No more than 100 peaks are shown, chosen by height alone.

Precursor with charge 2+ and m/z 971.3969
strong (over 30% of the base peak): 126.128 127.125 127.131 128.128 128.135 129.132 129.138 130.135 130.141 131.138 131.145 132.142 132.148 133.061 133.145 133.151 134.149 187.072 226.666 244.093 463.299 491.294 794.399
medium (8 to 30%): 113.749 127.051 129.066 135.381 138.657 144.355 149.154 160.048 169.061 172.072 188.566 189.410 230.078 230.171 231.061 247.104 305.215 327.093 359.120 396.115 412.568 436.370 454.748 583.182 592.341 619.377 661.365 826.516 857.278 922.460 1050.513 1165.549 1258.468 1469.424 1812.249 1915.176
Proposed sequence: [+304.2071]-WTSDQQDDDGGEGNN, confident
Theoretical neutral mass: 1940.7945 Da; Bond coverage: 7 of 14; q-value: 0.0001; Neutral mass: 1940.779 Da; Peptide ends: one end was not made by the enzyme; Order not shown by the fragments: S3-D4, D8-G13
Annotated peaks: reporter at 126.128 | reporter at 127.125 | reporter at 127.131 | reporter at 128.128 | reporter at 128.135 | reporter at 129.132 | reporter at 129.138 | reporter at 130.135 | reporter at 130.141 | reporter at 131.138 | reporter at 131.145 | reporter at 132.142 | reporter at 132.148 | reporter at 133.145 | reporter at 133.151 | reporter at 134.149 | y2-NH3 at 230.078 | internal GGE at 244.093 | y2 at 247.104 | whole tag at 305.215 | internal QDD at 359.120 | a1 at 463.299 | b1 at 491.294 | b2 at 592.341 | b3-H2O at 661.365 | b4 at 794.399 | b5 at 922.460 | b6 at 1050.513 | b7 at 1165.549

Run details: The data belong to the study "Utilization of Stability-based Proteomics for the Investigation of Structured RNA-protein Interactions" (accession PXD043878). Derived from Homo sapiens. Recorded for this sample: strain: LNCaP; material: nuclear lysate. Peptides were produced with trypsin as the protease. Instrument used: Orbitrap Exploris 480. Fragmentation used: HCD.